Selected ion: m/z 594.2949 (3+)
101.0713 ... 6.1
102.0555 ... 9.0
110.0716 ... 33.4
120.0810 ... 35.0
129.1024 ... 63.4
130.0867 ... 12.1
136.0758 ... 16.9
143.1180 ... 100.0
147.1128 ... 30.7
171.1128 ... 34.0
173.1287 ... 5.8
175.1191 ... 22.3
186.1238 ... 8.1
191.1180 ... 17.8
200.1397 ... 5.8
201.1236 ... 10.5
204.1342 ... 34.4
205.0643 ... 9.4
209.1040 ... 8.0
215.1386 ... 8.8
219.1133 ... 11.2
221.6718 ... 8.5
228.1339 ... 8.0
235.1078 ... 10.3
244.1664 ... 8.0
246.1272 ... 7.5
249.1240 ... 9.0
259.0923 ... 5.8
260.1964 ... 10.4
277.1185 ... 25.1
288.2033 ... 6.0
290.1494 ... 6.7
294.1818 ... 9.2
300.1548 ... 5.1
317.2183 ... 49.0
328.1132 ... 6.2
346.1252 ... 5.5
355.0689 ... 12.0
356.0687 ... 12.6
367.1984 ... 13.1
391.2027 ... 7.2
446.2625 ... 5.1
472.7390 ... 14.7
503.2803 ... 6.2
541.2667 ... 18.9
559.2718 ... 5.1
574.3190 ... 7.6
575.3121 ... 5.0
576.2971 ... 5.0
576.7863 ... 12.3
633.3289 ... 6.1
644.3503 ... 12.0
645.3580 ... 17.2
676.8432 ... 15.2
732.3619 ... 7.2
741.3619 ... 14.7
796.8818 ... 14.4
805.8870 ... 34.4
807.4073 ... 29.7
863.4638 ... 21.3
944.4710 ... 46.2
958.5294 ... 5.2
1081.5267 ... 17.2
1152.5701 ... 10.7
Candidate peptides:
1. AVEESIAHHYNNQIR - confident
PTMs: none
Calculated monoisotopic mass: 1779.8652 Da
Precursor mass error: -1.3 ppm
Cleavages seen: 11 of 14
Taxon: Homo sapiens
Measured neutral mass: 1779.863 Da
Ions assigned: imm. Q 101.0713; imm. E 102.0555; imm. H 110.0716; imm. Y 136.0758; a_2 143.1180; b_2 171.1128; int(SI-28) 173.1287; y_1 175.1191; int(SI) 201.1236; int(AH) 209.1040; int(EE) 259.0923; y_2 288.2033; b_3 300.1548; int(EES-18) 328.1132; int(EES) 346.1252; y_7(2+) 472.7390; y_8(2+) 541.2667; y_9(2+) 576.7863; y_10(2+) 633.3289; y_5 644.3503; y_11(2+) 676.8432; y_12-18(2+) 732.3619; y_12(2+) 741.3619; y_13-18(2+) 796.8818; y_13(2+) 805.8870; y_6 807.4073; y_7 944.4710; y_8 1081.5267; y_9 1152.5701

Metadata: This one is from Homo sapiens. Experimental condition: material: liver tissue; method: LC-MS/MS, Q Exactive HF. Fragmentation: HCD.